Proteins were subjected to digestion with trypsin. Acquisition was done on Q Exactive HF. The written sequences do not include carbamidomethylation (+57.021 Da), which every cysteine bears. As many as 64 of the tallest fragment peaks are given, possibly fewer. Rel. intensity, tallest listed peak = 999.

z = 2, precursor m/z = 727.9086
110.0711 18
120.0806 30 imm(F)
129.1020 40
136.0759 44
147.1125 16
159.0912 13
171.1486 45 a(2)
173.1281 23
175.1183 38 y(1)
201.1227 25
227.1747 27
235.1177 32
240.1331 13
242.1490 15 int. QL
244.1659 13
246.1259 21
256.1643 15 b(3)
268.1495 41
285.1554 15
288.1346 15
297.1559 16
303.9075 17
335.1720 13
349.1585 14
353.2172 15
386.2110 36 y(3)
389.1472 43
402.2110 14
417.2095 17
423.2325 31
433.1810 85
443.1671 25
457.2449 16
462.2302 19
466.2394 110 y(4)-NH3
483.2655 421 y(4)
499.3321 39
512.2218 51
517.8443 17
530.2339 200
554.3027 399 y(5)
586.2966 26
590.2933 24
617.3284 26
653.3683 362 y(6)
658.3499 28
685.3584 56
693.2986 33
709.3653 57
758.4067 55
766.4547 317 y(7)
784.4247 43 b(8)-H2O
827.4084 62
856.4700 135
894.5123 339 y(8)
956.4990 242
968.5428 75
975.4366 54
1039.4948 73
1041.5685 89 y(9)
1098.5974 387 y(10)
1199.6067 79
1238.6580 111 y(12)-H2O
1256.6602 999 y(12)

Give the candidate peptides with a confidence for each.
VVGTGFQLVAPPNR [0.99]

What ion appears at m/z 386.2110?
The signal at m/z 386.2110 corresponds to y(3), namely the last 3 residues (PNR), charge 1+.